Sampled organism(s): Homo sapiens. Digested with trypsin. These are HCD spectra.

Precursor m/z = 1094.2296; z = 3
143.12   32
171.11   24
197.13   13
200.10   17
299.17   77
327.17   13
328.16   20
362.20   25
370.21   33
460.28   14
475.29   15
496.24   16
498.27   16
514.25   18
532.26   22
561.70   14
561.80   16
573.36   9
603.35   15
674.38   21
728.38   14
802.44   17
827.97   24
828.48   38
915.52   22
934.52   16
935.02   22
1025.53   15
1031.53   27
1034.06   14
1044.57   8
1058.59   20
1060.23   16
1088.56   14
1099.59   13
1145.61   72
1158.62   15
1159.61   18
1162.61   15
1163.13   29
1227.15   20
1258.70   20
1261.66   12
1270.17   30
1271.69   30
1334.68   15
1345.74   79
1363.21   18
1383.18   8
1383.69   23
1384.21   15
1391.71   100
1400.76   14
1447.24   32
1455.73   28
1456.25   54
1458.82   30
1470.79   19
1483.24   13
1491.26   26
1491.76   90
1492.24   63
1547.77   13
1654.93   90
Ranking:
#1 AVQAQGGESQQEAQRLQAQLNELQAQLSQK picked at isotope +1 (probable, 90%)
Modifications: none; Calculated mass: 3278.6603 Da; Share of listed intensity explained: 51%; Bonds covered: 20 of 29; Taxon: Homo sapiens; Observed mass: 3279.667 Da (M+1 peak)
Peak identities:
143.12   32 <a(2)+>
171.11   24 <b(2)+>
197.13   13 <?>
200.10   17 <internal QA>
299.17   77 <b(3)+>
327.17   13 <?>
328.16   20 <internal QAQ>
362.20   25 <y(3)+>
370.21   33 <b(4)+>
460.28   14 <?>
475.29   15 <y(4)+>
496.24   16 <?>
498.27   16 <b(5)+>
514.25   18 <?>
532.26   22 <?>
561.70   14 <?>
561.80   16 <?>
573.36   9 <?>
603.35   15 <y(5)+>
674.38   21 <y(6)+>
728.38   14 <?>
802.44   17 <y(7)+>
827.97   24 <?>
828.48   38 <?>
915.52   22 <y(8)+>
934.52   16 <y(16)++>
935.02   22 <y(16)++ 13C>
1025.53   15 <?>
1031.53   27 <?>
1034.06   14 <y(18)++>
1044.57   8 <y(9)+>
1058.59   20 <?>
1060.23   16 <?>
1088.56   14 <?>
1099.59   13 <?>
1145.61   72 <?>
1158.62   15 <y(10)+>
1159.61   18 <y(10)+ 13C>
1162.61   15 <y(20)++>
1163.13   29 <?>
1227.15   20 <?>
1258.70   20 <?>
1261.66   12 <y(22)-NH3++>
1270.17   30 <y(22)++>
1271.69   30 <y(11)+>
1334.68   15 <y(23)++>
1345.74   79 <?>
1363.21   18 <y(24)++>
1383.18   8 <y(25)-NH3++>
1383.69   23 <y(25)-NH3++ 13C>
1384.21   15 <?>
1391.71   100 <y(25)++>
1400.76   14 <?>
1447.24   32 <y(26)-NH3++>
1455.73   28 <y(26)++>
1456.25   54 <?>
1458.82   30 <?>
1470.79   19 <y(13)+>
1483.24   13 <?>
1491.26   26 <y(27)++>
1491.76   90 <y(27)++ 13C>
1492.24   63 <?>
1547.77   13 <?>
1654.93   90 <?>